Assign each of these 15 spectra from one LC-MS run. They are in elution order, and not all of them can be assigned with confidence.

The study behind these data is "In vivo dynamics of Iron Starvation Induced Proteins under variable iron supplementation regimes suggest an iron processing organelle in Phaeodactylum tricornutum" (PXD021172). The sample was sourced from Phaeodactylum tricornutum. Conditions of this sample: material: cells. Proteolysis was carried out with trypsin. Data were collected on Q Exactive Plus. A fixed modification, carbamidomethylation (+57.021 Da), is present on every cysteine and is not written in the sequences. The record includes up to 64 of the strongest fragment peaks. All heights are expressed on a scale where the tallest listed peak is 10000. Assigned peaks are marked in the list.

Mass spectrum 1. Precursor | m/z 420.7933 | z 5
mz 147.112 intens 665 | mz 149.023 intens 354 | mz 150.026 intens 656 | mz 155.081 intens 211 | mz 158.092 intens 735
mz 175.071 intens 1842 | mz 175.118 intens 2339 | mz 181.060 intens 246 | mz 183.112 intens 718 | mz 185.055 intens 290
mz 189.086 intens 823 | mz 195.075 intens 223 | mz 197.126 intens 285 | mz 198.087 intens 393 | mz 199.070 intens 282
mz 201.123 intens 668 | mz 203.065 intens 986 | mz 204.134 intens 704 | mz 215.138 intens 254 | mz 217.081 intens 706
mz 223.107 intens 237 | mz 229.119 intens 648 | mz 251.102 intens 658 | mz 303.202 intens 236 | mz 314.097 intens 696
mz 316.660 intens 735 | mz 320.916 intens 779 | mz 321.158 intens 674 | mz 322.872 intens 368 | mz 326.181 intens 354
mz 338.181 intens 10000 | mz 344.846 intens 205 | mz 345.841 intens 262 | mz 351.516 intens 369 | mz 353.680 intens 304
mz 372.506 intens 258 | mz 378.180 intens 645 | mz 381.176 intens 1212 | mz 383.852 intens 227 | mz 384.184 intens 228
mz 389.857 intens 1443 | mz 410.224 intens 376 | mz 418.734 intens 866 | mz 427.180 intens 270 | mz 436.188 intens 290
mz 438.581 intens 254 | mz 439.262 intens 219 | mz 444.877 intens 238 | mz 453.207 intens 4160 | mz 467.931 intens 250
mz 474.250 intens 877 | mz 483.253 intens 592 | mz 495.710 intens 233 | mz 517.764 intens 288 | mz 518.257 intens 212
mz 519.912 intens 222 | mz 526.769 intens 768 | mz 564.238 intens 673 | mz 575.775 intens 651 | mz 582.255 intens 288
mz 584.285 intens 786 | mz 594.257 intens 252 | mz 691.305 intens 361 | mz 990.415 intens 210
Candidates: no confident match

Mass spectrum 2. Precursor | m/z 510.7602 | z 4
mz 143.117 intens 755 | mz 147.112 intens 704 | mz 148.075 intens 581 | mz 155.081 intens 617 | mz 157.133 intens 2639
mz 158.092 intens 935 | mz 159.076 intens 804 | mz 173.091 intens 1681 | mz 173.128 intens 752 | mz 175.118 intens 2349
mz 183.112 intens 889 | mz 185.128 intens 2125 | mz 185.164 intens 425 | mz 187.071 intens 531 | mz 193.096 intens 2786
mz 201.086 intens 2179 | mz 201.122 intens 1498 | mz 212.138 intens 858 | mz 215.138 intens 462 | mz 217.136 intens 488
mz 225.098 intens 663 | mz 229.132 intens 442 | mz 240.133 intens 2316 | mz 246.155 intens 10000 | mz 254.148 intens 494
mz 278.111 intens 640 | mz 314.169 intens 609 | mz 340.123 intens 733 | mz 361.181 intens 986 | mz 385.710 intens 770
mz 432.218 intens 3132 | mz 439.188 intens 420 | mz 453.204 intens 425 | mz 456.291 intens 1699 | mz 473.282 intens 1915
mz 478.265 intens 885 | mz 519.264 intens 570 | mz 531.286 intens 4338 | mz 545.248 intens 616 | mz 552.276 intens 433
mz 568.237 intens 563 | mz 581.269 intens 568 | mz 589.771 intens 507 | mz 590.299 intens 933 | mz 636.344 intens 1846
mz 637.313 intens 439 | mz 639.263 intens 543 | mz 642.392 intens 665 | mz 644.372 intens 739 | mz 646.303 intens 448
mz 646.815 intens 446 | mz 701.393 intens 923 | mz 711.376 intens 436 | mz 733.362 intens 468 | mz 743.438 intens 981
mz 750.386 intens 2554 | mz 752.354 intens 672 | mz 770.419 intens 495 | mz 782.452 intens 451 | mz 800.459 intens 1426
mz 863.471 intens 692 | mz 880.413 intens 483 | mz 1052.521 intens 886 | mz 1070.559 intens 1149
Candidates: no confident match

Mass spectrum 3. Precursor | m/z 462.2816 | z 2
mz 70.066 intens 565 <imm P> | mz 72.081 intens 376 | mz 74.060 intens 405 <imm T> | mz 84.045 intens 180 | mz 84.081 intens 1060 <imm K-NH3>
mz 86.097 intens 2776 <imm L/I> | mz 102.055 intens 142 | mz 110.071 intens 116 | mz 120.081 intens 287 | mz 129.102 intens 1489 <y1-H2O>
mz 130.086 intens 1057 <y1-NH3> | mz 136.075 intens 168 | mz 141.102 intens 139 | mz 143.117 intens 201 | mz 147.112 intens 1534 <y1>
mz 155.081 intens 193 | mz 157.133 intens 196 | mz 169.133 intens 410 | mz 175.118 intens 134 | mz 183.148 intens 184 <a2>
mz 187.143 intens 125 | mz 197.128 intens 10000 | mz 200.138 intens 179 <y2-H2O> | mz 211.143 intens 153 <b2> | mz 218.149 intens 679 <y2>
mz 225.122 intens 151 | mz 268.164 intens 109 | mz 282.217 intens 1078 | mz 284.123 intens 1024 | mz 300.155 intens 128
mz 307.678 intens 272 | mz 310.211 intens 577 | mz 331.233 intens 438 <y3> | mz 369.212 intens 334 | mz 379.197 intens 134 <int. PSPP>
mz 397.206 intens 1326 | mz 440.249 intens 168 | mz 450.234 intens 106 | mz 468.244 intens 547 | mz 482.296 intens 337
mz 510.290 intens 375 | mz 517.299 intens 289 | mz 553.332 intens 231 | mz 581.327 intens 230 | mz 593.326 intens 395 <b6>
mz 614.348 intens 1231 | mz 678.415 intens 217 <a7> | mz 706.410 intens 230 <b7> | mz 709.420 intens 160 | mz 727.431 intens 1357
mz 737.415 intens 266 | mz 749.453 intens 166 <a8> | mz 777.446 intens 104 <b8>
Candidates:
#1 IPSPPTIAK (confidence 0.45)

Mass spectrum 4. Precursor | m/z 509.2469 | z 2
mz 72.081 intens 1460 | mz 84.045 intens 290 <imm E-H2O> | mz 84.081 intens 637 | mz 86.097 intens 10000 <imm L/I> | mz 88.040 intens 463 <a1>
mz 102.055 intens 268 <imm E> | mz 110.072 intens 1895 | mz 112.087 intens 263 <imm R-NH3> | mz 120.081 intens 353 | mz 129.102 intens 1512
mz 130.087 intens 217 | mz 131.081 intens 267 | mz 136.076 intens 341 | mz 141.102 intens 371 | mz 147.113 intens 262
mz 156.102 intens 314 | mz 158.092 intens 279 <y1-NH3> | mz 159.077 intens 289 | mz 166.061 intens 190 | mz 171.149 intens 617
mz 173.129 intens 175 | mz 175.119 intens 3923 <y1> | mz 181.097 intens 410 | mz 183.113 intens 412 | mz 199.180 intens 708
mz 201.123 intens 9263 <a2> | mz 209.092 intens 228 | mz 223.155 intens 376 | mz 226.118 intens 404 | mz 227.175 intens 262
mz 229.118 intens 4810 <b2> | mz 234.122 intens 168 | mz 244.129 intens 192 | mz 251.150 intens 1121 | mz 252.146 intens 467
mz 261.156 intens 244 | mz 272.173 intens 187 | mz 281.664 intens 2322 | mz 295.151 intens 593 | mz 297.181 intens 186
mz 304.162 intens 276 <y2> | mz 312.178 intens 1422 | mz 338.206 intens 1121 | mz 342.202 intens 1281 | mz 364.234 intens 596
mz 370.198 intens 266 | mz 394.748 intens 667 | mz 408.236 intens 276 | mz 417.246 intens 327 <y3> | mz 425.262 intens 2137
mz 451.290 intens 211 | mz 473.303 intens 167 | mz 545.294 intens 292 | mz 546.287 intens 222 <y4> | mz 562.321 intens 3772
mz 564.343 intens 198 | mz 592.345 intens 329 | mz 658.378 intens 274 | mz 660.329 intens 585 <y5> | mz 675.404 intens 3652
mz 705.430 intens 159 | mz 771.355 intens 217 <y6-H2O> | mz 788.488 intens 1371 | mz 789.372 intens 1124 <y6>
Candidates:
#1 DIENELER (confidence 0.90)
Calculated mass: 1016.4775 Da
Cleavages seen: 6 of 7

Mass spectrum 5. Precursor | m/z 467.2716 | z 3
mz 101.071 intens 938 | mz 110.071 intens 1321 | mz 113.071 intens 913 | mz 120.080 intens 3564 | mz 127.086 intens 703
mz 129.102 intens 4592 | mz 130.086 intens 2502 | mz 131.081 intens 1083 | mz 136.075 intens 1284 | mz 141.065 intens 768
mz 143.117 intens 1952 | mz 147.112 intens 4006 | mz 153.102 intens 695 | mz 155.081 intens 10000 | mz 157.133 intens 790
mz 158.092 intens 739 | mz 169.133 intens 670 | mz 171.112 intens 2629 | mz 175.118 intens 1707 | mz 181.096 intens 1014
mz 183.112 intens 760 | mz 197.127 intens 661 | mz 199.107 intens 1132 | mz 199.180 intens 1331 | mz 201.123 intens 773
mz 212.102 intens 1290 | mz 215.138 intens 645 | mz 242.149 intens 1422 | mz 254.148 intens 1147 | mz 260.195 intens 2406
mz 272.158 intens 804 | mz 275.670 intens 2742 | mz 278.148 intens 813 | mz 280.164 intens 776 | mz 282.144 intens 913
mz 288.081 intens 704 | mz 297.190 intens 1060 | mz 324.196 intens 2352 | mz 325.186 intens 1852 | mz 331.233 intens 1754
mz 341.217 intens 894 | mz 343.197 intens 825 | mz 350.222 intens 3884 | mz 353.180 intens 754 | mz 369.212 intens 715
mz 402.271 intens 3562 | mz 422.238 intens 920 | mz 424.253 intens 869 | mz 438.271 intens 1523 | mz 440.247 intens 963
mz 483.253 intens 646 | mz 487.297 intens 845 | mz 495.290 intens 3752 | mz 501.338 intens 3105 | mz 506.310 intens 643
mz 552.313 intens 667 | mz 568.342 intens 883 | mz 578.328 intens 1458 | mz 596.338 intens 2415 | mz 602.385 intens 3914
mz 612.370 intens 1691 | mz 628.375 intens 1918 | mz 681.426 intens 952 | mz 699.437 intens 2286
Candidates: no confident match

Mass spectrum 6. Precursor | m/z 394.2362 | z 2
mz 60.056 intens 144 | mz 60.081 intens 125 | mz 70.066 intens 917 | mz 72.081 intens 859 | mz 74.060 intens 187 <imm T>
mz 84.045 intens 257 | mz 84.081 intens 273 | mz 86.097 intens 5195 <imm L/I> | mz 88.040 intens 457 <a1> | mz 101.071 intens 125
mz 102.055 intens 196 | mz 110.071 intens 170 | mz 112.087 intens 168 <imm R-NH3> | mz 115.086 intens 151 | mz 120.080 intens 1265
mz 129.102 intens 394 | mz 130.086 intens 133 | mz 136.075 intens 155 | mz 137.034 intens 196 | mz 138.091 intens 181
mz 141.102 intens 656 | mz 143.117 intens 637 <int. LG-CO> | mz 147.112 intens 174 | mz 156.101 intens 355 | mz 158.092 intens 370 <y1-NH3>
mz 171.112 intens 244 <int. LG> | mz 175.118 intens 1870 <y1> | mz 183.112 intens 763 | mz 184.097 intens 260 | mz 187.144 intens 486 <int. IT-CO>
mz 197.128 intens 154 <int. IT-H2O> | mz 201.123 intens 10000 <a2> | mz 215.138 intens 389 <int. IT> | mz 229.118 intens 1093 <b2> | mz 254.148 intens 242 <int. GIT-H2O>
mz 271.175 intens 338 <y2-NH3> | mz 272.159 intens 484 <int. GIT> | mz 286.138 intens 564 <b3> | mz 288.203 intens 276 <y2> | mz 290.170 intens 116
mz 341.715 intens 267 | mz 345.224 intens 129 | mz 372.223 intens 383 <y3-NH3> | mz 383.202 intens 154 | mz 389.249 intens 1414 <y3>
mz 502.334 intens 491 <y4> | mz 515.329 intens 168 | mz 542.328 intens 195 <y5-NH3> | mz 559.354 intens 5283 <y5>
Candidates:
#1 DLGITLR (confidence 0.85)
Calculated mass: 786.4600 Da
Cleavages seen: 5 of 6

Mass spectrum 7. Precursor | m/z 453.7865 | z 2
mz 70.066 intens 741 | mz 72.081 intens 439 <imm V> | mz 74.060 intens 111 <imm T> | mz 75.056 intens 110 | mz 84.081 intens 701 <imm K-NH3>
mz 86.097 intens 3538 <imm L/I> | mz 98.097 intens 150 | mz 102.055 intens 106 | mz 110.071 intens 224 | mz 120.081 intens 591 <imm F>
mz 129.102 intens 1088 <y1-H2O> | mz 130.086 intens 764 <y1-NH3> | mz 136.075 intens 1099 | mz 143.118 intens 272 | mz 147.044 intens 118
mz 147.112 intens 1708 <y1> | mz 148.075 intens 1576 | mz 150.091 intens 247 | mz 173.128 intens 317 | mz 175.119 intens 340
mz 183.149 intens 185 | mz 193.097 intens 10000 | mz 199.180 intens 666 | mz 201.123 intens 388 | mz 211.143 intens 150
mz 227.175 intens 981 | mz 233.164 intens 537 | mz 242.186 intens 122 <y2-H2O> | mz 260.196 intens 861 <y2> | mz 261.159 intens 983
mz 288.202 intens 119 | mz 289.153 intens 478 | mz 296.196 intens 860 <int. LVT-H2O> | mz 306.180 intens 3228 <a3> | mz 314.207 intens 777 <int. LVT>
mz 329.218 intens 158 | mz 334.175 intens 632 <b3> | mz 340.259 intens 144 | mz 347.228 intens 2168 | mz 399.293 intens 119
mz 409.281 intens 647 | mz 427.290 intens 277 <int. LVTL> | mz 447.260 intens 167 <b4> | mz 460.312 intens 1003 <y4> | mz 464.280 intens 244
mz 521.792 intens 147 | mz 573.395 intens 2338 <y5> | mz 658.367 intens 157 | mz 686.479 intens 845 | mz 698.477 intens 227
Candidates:
#1 VSFLVTLK (confidence 0.55)

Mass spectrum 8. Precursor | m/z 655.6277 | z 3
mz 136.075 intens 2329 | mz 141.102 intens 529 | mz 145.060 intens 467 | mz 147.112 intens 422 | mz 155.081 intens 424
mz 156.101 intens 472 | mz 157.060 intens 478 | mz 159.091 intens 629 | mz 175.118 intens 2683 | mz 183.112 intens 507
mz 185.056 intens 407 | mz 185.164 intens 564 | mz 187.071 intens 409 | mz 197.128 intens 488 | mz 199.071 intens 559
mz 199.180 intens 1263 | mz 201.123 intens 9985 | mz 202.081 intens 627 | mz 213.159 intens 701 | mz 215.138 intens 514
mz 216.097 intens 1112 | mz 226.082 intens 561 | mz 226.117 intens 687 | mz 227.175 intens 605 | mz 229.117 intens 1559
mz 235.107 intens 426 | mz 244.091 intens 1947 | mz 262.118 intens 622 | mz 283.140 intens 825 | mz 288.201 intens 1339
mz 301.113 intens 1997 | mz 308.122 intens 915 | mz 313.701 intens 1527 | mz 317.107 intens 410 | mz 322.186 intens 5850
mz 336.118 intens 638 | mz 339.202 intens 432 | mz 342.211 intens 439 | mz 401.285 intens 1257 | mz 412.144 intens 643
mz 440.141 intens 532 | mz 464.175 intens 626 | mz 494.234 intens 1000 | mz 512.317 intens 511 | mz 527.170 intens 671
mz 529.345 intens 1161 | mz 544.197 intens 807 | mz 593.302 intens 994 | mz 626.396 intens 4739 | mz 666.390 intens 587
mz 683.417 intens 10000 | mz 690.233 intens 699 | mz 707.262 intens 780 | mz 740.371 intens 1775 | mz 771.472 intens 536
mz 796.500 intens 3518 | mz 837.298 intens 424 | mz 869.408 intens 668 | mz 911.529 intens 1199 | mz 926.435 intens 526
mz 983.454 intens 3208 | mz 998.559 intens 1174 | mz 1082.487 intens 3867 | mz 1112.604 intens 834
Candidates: unidentified

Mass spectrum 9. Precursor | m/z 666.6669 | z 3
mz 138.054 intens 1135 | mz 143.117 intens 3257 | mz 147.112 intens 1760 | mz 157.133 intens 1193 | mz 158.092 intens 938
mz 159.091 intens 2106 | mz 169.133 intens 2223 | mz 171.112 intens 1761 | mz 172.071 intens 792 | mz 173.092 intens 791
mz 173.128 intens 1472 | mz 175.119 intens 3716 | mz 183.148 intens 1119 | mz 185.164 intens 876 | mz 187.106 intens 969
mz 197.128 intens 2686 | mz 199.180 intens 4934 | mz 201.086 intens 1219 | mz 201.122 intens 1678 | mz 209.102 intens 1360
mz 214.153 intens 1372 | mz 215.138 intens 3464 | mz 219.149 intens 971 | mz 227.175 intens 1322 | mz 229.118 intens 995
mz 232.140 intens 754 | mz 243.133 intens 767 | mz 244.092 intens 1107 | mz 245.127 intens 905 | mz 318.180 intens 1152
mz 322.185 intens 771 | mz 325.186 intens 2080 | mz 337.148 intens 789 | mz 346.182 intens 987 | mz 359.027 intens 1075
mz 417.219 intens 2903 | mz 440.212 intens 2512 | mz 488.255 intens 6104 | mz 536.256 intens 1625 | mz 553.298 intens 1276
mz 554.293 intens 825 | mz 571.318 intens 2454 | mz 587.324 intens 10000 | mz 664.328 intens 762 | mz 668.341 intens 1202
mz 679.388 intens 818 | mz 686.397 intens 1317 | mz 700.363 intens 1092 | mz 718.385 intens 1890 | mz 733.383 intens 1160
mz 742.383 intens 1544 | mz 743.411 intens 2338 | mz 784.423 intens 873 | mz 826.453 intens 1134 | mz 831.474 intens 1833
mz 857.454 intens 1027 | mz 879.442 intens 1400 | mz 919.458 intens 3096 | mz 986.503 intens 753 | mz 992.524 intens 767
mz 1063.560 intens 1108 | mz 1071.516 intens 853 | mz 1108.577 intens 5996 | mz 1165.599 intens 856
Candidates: none found

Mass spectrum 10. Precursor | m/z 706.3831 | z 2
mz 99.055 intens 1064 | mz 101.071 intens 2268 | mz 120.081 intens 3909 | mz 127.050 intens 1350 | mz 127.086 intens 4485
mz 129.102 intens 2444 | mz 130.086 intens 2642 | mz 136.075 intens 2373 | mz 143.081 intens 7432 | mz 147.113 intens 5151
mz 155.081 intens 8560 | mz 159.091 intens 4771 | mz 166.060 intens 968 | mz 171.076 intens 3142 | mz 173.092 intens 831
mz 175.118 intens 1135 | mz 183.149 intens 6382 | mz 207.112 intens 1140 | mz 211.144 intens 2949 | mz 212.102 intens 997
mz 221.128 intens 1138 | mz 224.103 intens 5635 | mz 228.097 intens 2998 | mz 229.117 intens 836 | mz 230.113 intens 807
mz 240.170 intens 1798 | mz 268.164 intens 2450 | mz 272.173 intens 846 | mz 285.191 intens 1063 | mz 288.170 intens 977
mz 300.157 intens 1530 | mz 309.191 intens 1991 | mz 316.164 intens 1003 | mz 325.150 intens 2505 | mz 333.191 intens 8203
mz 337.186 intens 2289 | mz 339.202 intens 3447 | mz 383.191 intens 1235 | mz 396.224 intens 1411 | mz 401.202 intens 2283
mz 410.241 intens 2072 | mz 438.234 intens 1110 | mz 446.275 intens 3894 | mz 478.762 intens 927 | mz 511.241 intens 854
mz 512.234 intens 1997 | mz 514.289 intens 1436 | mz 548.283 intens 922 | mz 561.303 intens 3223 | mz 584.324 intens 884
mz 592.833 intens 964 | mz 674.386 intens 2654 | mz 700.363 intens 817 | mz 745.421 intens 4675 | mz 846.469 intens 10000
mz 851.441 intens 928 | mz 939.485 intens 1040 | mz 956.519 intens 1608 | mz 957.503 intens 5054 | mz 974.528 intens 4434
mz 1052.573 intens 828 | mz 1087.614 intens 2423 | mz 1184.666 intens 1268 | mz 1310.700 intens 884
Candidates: unidentified

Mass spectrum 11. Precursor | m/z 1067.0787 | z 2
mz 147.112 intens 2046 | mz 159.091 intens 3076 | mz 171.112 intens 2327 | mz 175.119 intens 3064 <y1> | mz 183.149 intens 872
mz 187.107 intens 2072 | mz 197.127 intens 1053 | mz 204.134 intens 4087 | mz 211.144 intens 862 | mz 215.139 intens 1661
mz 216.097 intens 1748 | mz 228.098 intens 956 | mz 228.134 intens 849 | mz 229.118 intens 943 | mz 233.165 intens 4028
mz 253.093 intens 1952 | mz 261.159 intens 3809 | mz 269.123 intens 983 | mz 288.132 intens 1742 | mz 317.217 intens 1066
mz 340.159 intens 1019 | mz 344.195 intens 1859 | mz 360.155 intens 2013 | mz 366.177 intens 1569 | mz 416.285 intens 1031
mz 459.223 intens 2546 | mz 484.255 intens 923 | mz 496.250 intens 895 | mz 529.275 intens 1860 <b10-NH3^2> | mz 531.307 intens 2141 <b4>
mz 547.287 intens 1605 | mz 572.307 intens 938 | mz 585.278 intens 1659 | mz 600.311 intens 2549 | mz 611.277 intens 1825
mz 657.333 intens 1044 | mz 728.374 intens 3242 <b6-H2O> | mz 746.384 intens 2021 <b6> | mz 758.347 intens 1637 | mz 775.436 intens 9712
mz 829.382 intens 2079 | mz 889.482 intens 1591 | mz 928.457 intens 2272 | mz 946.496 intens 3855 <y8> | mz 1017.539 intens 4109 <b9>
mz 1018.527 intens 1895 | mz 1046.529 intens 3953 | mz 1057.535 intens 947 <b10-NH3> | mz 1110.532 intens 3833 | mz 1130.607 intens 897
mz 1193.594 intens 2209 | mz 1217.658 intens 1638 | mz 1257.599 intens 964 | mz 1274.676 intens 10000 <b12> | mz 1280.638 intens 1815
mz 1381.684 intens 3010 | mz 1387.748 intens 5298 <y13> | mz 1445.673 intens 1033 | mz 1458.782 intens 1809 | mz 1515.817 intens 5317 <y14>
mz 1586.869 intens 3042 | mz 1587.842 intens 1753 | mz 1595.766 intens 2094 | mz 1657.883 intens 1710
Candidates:
#1 NFLRSQGTLGLSKAELDQR (confidence 0.45)

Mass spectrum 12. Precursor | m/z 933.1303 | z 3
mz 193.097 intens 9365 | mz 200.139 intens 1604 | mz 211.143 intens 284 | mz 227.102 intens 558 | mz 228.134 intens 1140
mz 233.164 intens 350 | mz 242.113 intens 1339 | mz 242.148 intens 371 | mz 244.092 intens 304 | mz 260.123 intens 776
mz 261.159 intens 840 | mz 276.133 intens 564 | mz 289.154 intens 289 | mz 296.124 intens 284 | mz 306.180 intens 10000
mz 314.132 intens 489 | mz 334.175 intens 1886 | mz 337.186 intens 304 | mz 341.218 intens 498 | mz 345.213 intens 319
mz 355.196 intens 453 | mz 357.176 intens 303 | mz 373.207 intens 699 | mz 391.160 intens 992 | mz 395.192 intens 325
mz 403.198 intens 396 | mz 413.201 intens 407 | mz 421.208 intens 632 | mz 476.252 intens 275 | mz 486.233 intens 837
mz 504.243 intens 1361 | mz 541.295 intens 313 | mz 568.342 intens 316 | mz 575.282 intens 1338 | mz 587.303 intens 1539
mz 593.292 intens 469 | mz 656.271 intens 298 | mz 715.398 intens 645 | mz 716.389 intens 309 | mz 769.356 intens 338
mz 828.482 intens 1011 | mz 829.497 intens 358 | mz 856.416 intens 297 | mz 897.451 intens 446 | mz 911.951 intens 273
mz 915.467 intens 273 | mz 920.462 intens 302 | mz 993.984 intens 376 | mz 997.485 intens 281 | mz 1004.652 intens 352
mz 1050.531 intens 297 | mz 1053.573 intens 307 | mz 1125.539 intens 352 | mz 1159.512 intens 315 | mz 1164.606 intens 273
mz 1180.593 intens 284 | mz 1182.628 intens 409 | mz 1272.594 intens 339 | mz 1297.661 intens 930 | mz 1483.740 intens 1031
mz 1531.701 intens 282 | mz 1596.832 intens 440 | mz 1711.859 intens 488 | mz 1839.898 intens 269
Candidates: unidentified

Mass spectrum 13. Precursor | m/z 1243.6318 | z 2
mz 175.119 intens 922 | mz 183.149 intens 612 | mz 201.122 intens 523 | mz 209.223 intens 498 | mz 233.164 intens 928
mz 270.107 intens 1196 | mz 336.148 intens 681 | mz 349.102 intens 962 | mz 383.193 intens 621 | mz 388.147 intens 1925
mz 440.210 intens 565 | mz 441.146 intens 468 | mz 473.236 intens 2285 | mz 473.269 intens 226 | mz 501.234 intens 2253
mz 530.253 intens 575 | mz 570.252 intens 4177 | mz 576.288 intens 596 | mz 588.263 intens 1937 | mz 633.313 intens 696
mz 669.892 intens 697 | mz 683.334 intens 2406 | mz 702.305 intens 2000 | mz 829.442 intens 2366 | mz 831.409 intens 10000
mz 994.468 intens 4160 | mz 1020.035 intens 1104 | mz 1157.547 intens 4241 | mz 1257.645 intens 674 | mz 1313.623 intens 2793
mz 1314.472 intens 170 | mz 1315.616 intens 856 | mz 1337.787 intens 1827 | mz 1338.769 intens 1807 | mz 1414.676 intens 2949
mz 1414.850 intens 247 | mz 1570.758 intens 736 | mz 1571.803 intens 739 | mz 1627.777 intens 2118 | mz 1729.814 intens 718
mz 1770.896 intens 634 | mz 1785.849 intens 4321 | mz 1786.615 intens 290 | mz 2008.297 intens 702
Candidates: none found

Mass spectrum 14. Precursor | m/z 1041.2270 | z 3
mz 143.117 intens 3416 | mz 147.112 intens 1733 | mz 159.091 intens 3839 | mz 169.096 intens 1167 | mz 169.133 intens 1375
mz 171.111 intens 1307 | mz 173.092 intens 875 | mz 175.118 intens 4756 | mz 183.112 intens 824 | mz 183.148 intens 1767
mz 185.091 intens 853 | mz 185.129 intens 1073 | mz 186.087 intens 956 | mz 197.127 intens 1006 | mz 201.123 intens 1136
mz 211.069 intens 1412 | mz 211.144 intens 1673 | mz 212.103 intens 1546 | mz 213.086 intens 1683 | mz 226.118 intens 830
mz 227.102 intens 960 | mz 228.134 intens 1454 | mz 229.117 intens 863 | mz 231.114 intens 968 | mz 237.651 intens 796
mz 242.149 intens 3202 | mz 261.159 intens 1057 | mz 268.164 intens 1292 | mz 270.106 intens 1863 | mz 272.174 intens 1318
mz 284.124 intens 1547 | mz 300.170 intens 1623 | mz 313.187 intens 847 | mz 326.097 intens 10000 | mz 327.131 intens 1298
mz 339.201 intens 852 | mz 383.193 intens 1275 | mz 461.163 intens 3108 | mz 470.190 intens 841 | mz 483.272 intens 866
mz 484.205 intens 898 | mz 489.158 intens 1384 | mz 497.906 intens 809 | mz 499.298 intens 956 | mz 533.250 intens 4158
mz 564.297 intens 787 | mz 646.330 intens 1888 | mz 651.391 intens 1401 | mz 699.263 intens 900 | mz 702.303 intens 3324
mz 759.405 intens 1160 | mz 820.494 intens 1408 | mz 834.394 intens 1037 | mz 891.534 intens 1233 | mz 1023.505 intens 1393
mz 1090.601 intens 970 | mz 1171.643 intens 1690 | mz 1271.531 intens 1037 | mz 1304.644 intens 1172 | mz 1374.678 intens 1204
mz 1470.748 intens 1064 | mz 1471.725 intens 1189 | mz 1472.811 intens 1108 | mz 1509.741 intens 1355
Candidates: no reliable match

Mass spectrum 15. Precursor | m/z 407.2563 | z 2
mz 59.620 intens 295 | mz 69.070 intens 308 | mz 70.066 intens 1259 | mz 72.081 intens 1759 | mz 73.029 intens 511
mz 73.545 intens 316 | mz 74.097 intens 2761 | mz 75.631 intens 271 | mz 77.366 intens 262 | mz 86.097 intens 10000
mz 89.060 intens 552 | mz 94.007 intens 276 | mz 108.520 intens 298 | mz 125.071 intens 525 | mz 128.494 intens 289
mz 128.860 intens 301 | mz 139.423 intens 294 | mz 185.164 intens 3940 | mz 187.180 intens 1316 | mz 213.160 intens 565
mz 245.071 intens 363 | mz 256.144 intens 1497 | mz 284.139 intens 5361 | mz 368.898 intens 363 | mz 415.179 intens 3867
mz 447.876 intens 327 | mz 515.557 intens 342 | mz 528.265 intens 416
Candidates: no confident match